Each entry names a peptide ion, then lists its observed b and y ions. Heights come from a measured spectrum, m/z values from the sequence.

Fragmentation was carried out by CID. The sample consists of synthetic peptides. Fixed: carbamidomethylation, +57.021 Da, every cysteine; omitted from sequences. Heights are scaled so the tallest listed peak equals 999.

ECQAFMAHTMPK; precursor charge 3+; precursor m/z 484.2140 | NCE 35
408.199	999 (y7++)
517.252	916 (y9++)
581.281	373 (y10++)
684.350	132 (y6+)
342.679	120 (y6++)
244.166	107 (y2+)
604.238	52 (b10++)
613.313	46 (y5+)
476.254	44 (y4+)
307.160	43 (y5++)
375.206	19 (y3+)
481.733	19 (y8++)
661.296	15 (y11++)
290.081	14 (b2+)
815.390	14 (y7+)
636.245	8 (b5+)
767.285	7 (b6+)
147.113	7 (y1+)
838.322	3 (b7+)
962.459	2 (y8+)
489.176	2 (b4+)
1033.496	1 (y9+)
488.194	1 (b8++)
188.107	1 (y3++)
1207.469	1 (b10+)

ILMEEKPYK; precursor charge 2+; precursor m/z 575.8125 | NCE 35
924.450	999 (y7+)
462.728	986 (y7++)
519.270	490 (y8++)
793.409	363 (y6+)
535.324	344 (y4+)
407.229	277 (y3+)
227.175	255 (b2+)
664.366	213 (y5+)
1004.512	201 (b8+)
502.760	122 (b8++)
744.396	94 (b6+)
616.301	78 (b5+)
487.258	75 (b4+)
358.216	59 (b3+)
421.228	53 (b7++)
1037.534	40 (y8+)
841.449	38 (b7+)
397.208	29 (y6++)
310.176	18 (y2+)
268.166	17 (y4++)

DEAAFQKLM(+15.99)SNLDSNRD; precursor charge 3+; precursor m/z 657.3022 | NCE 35
863.415	999 (y15++)
792.378	731 (y13++)
606.248	614 (y5+)
718.844	583 (y12++)
719.332	583 (y6+)
682.829	562 (b12++)
827.896	493 (y14++)
245.077	278 (b2+)
783.859	277 (b14++)
316.114	277 (b3+)
534.219	241 (b5+)
534.225	241 (y9++)
387.151	240 (b4+)
525.750	214 (b9++)
590.767	186 (y10++)
920.407	184 (y8+)
491.221	183 (y4+)
740.343	179 (b13++)
626.287	118 (b11++)
903.457	86 (b8+)
1050.492	69 (b9+)
460.707	58 (y8++)
833.375	58 (y7+)
790.373	43 (b7+)
404.189	42 (y3+)
360.170	39 (y6++)
569.266	33 (b10++)
452.232	33 (b8++)
1067.442	29 (y9+)
918.931	27 (b16++)
246.114	23 (y4++)
662.278	21 (b6+)
290.146	19 (y2+)
417.191	17 (y7++)
840.880	12 (b15++)
1180.526	10 (y10+)
1137.525	9 (b10+)
303.628	7 (y5++)
1251.567	4 (b11+)
927.936	4 (y16++)
1364.651	1 (b12+)

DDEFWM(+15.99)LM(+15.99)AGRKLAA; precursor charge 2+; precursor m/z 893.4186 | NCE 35
813.376	999 (b13++)
778.392	780 (y13++)
835.905	708 (y14++)
848.895	573 (b14++)
713.870	285 (y12++)
840.287	282 (b6+)
686.431	257 (y7+)
615.394	208 (y6+)
833.466	175 (y8+)
946.550	166 (y9+)
1093.586	155 (y10+)
1384.566	153 (b11+)
693.251	127 (b5+)
507.172	110 (b4+)
640.336	92 (y11++)
953.371	90 (b7+)
360.104	87 (b3+)
756.834	86 (b12++)
1279.665	79 (y11+)
1100.406	70 (b8+)
402.271	68 (y4+)
558.372	59 (y5+)
692.787	54 (b11++)
1171.443	48 (b9+)
1512.661	48 (b12+)
547.296	25 (y10++)
1228.465	19 (b10+)
417.237	11 (y8++)
1426.733	9 (y12+)
473.779	6 (y9++)
1555.776	2 (y13+)
274.176	2 (y3+)

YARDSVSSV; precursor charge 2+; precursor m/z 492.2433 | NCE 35
692.336	999 (b6+)
779.368	730 (b7+)
433.704	374 (b8++)
205.118	359 (y2+)
866.400	323 (b8+)
292.150	260 (y3+)
749.379	179 (y7+)
410.712	101 (y8++)
391.209	85 (b3+)
391.219	85 (y4+)
593.268	81 (b5+)
593.278	81 (y6+)
390.188	71 (b7++)
235.108	47 (b2+)
506.236	42 (b4+)
478.251	28 (y5+)
375.193	26 (y7++)
820.416	15 (y8+)
346.672	9 (b6++)
253.622	1 (b4++)

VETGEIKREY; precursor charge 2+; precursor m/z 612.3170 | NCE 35
498.261	999 (y8++)
995.516	236 (y8+)
595.320	231 (y4+)
708.404	208 (y5+)
467.225	195 (y3+)
562.783	154 (y9++)
894.468	124 (y7+)
521.780	93 (b9++)
447.738	87 (y7++)
229.118	83 (b2+)
182.081	66 (y1+)
311.124	59 (y2+)
837.446	44 (y6+)
516.230	36 (b5+)
913.510	36 (b8+)
330.166	23 (b3+)
629.314	18 (b6+)
354.706	12 (y5++)
419.227	12 (y6++)
387.187	11 (b4+)
1124.558	11 (y9+)
757.409	10 (b7+)
1042.553	5 (b9+)
379.208	4 (b7++)

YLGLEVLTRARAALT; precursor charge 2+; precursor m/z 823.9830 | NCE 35
764.454	999 (b14++)
536.335	344 (y10++)
707.912	331 (b13++)
636.875	313 (b11++)
685.909	178 (y13++)
602.362	152 (y6+)
742.451	142 (y14++)
1045.604	117 (b9+)
334.176	92 (b3+)
672.393	71 (b12++)
531.325	68 (y5+)
758.463	64 (y7+)
788.455	61 (b7+)
675.371	50 (b6+)
277.155	50 (b2+)
1116.641	49 (b10+)
657.399	49 (y12++)
972.595	45 (y9+)
859.511	44 (y8+)
576.303	43 (b5+)
1071.663	41 (y10+)
558.824	29 (b10++)
1200.706	22 (y11+)
1370.811	20 (y13+)
447.260	15 (b4+)
1414.817	14 (b13+)
889.503	13 (b8+)
523.306	11 (b9++)
1313.790	9 (y12+)
430.259	7 (y8++)
1272.742	7 (b11+)
375.224	7 (y4+)
1527.901	5 (b14+)
304.187	4 (y3+)
233.150	2 (y2+)
1483.896	2 (y14+)
1343.779	1 (b12+)

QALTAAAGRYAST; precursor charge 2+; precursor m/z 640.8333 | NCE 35
581.304	999 (b12++)
537.788	698 (b11++)
654.321	668 (y6+)
1074.569	573 (b11+)
796.395	513 (y8+)
725.358	460 (y7+)
968.480	301 (y10+)
840.469	271 (b9+)
867.432	258 (y9+)
502.270	233 (b10++)
627.346	214 (b7+)
556.309	158 (b6+)
1003.532	157 (b10+)
1081.564	125 (y11+)
485.272	121 (b5+)
313.187	119 (b3+)
207.098	106 (y2+)
441.198	99 (y4+)
597.299	97 (y5+)
414.235	78 (b4+)
541.285	70 (y11++)
684.367	43 (b8+)
200.103	28 (b2+)
278.135	20 (y3+)
1161.601	16 (b12+)
420.738	14 (b9++)
1152.601	9 (y12+)
363.182	7 (y7++)
576.804	3 (y12++)
434.220	3 (y9++)